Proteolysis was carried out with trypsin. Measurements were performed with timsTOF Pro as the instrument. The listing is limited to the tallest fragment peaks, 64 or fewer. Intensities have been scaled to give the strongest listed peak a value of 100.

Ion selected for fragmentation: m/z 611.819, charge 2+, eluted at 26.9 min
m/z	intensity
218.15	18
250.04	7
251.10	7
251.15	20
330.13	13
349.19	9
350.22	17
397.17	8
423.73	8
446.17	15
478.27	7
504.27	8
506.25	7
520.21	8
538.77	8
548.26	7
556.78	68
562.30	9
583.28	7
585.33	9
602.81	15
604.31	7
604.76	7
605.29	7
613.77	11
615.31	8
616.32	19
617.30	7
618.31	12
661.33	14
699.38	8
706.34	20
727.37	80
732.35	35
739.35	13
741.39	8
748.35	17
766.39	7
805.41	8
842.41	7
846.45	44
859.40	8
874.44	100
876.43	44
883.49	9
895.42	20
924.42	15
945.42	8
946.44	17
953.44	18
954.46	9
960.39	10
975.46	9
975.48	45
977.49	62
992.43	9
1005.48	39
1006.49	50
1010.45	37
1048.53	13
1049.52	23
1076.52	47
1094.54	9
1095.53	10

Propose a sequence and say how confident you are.
1. IRDVEGGFMAK | 98%

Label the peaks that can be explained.
- 874.44: b8
- 727.37: b7
- 977.49: a9
- 1076.52: b10
- 846.45: a8
- 1005.48: b9
- 953.44: y9
- 218.15: y2
- 602.81: precursor-H2O²⁺
- 739.35: y7
- 1048.53: a10
- 349.19: y3
- 538.77: b10²⁺
- 699.38: a7